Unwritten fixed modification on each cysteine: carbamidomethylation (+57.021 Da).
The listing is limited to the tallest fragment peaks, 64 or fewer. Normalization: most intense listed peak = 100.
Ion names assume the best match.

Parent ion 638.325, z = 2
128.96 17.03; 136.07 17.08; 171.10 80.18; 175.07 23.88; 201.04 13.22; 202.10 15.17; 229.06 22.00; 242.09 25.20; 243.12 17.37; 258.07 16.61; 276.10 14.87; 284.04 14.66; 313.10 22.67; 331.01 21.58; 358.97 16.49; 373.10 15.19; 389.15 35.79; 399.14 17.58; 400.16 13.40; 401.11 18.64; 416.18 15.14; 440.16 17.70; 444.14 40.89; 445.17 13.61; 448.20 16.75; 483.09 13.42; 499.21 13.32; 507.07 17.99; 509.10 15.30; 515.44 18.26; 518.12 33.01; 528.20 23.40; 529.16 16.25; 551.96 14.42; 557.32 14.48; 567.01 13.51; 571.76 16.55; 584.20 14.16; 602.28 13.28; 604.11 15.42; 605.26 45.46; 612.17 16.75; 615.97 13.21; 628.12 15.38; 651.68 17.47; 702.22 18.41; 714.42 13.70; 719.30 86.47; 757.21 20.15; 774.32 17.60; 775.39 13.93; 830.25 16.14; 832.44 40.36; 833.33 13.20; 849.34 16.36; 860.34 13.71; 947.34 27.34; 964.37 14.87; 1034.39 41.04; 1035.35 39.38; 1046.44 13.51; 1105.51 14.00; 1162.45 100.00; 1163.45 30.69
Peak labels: y2 +EK (276.10) | y3 +I (389.15) | y4 +E (518.12) | y5 +S (605.26) | y6 +N (719.30) | y7 +I (832.44) | y8 +D (947.34) | y9 +S (1034.39) | y10 +A (1105.51) | y11 +G (1162.45) | b2 +IG (171.10) | b3 +A (242.09) | b5 +SD (444.14) | b6 +I (557.32) | y1-H2O (128.96) | y2-H2O (258.07) | y6-NH3 (702.22) | a5 (416.18) | b5 iso1 (445.17) | y7 iso1 (833.33) | y11 iso1 (1163.45)
Best candidate: IGASDINSEIEK [firm, 99%]
Backbone bonds with an ion: 10 of 11
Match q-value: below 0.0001
Precursor neutral mass: 1274.635 Da
Residues whose order the peaks leave open: E11-K12

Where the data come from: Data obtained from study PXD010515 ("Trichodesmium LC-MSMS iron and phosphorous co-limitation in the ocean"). The sample originates from Trichodesmium erythraeum IMS101. The sample: strain: IMS101. Cleavage enzyme: trypsin. The mass spectrometer used for acquisition was Orbitrap Fusion. Fragment tolerance: 0.5 m/z.